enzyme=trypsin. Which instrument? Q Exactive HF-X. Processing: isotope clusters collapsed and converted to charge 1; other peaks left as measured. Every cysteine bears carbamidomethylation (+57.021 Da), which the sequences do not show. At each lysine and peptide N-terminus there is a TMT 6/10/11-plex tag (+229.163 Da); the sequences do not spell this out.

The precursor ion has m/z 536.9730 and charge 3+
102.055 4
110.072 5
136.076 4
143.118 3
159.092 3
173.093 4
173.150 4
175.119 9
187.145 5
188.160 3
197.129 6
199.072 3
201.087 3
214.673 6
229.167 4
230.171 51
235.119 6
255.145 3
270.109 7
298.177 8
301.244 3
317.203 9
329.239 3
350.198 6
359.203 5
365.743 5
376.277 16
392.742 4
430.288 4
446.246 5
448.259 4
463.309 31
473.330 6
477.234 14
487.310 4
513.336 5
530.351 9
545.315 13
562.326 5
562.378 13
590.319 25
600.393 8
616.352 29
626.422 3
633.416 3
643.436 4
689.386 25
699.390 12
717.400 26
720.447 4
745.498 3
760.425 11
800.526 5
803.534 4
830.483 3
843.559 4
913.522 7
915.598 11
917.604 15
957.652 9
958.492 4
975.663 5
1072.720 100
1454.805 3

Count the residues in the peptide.
Number of residues: 11.

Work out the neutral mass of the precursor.
First m/z − 1.00728, then × 3: 1607.897 Da.

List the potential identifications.
* SCLVAESAVSK, firm

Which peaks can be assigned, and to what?
376.277 (y1 +K), 463.309 (y2 +S), 562.378 (y3 +V), 633.416 (y4 +A), 720.447 (y5 +S), 317.203 (b1 +S), 477.234 (b2 +C), 590.319 (b3 +L), 689.386 (b4 +V), 760.425 (b5 +A), 958.492 (b7-18), 562.326 (a3), 102.055 (immonium E), 230.171 (whole tag)

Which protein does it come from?
Protein PRR14L (PRR14L, Q5THK1), residues 1955 to 1965.

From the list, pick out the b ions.
b1, b2, b3, b4 and b5.

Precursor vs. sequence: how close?
Calculated m/z: 536.9726; error: +0.8 ppm.